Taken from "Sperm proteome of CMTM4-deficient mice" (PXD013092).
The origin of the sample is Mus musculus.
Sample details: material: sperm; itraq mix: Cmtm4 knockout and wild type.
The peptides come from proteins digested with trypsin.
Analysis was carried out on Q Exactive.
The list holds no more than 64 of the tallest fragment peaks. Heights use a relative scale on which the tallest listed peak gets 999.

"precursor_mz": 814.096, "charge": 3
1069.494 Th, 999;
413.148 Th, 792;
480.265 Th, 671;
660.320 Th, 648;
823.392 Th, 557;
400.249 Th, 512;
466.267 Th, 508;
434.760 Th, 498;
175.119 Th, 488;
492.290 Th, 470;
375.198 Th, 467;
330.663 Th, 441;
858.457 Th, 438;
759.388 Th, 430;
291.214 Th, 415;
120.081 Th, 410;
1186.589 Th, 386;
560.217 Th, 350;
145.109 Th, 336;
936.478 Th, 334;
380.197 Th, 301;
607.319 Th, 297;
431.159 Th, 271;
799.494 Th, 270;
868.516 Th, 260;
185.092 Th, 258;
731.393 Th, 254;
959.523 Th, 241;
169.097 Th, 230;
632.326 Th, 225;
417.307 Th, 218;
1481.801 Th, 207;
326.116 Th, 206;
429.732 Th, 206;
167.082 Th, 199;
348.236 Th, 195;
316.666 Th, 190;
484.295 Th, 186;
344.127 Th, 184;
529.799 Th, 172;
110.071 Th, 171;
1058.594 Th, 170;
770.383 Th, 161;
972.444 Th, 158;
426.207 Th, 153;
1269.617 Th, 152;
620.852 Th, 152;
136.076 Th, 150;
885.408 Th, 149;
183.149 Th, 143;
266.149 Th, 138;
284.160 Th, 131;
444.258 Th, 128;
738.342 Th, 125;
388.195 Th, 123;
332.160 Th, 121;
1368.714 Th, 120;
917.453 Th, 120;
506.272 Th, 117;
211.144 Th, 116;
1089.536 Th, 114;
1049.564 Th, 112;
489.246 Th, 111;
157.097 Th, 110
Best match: [+144.1021]-K[+144.1021]PVADC[+57.0215]VISIPSFFTDAER [99%]
Mods: an iTRAQ 4-plex tag on the N-terminus, an iTRAQ 4-plex tag on K1 and carbamidomethylation on C6
Theoretical neutral mass: 2439.2712 Da
Intensity explained: 32%
Protein match: Heat shock 70 kDa protein 4L (Hspa4l, P48722)
Organism: Mus musculus
Neutral mass: 2439.266 Da
Order not shown by the fragments: P2-D5, S9-I10, F14-D16, A17-E18
Fragment matches:
1069.494 Th, 999 "y9";
413.148 Th, 792 "unknown";
480.265 Th, 671 "b6^2";
660.320 Th, 648 "unknown";
823.392 Th, 557 "unknown";
400.249 Th, 512 "b5^2";
466.267 Th, 508 "unknown";
434.760 Th, 498 "unknown";
175.119 Th, 488 "y1";
492.290 Th, 470 "unknown";
375.198 Th, 467 "y3";
330.663 Th, 441 "unknown";
858.457 Th, 438 "unknown";
759.388 Th, 430 "unknown";
291.214 Th, 415 "unknown";
120.081 Th, 410 "imm. F";
1186.589 Th, 386 "unknown";
560.217 Th, 350 "unknown";
145.109 Th, 336 "cleaved tag";
936.478 Th, 334 "unknown";
380.197 Th, 301 "unknown";
607.319 Th, 297 "unknown";
431.159 Th, 271 "unknown";
799.494 Th, 270 "b5";
868.516 Th, 260 "unknown";
185.092 Th, 258 "unknown";
731.393 Th, 254 "unknown";
959.523 Th, 241 "b6";
169.097 Th, 230 "unknown";
632.326 Th, 225 "unknown";
417.307 Th, 218 "b1";
1481.801 Th, 207 "unknown";
326.116 Th, 206 "unknown";
429.732 Th, 206 "unknown";
167.082 Th, 199 "unknown";
348.236 Th, 195 "unknown";
316.666 Th, 190 "unknown";
484.295 Th, 186 "unknown";
344.127 Th, 184 "unknown";
529.799 Th, 172 "b7^2";
110.071 Th, 171 "unknown";
1058.594 Th, 170 "b7";
770.383 Th, 161 "unknown";
972.444 Th, 158 "y8";
426.207 Th, 153 "unknown";
1269.617 Th, 152 "y11";
620.852 Th, 152 "b9-18^2";
136.076 Th, 150 "unknown";
885.408 Th, 149 "y7";
183.149 Th, 143 "unknown";
266.149 Th, 138 "unknown";
284.160 Th, 131 "unknown";
444.258 Th, 128 "unknown";
738.342 Th, 125 "y6";
388.195 Th, 123 "unknown";
332.160 Th, 121 "int(PSF)";
1368.714 Th, 120 "unknown";
917.453 Th, 120 "unknown";
506.272 Th, 117 "unknown";
211.144 Th, 116 "unknown";
1089.536 Th, 114 "unknown";
1049.564 Th, 112 "unknown";
489.246 Th, 111 "unknown";
157.097 Th, 110 "unknown"